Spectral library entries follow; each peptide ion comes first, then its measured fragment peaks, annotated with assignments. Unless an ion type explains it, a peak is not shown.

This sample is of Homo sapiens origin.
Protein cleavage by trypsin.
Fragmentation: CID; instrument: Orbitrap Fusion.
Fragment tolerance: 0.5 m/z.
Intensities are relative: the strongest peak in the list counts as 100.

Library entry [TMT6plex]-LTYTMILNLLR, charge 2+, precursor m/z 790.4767
343.16   29% b1+
444.17   26% b2+
607.35   24% b3+
708.28   37% b4+
741.42   35% y6+
781.24   35% prec-H2O++
839.48   48% b5+
872.52   26% y7+
952.65   50% b6+
973.57   36% y8+
1065.61   22% b7+
1136.75   39% y9+
1237.82   100% y10+
Estimated confidence: 99%

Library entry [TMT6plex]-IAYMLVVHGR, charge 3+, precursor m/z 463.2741
175.16   5% y1+
185.28   16% y3++
232.14   16% y2+
234.76   20% y4++
284.32   23% y5++
340.91   21% y6++
351.22   4% y3-H2O+
369.17   70% y3+
406.50   8% y7++
411.40   32% b5++
414.15   9% b2+
468.31   20% y4+
469.32   7% y4+ isotope
567.52   100% y5+
577.29   41% b3+
578.45   17% b3+ isotope
680.44   26% y6+
681.54   4% y6+ isotope
708.58   100% b4+
821.43   68% b5+
822.43   14% b5+ isotope
920.55   16% b6+
921.64   4% b6+ isotope
1019.66   3% b7+
Estimated confidence: 99%

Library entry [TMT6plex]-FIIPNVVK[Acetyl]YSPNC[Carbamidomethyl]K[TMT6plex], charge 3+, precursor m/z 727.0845
374.26   13% y4++
376.25   8% y1+
417.81   15% y5++
457.50   11% b6++
490.44   8% b2+
506.92   13% b7++
536.41   5% y2+
584.45   12% y7++
591.98   100% b8++
603.28   8% b3+
604.36   3% b3+ isotope
650.22   4% y3+
651.20   2% y3+ isotope
673.70   56% b9++
708.12   9% b10-H2O++
717.05   30% b10++
747.42   47% y4+
814.41   4% b5+
834.39   41% y5+
835.51   14% y5+ isotope
913.62   9% b6+
914.72   3% b6+ isotope
979.46   5% y6-H2O+
997.47   17% y6+
998.64   11% y6+ isotope
1012.54   14% b7+
1013.64   7% b7+ isotope
1167.55   3% y7+
1168.38   2% y7+ isotope
1182.84   8% b8+
1183.84   4% b8+ isotope
1345.87   4% b9+
1346.85   3% b9+ isotope
Estimated confidence: 99%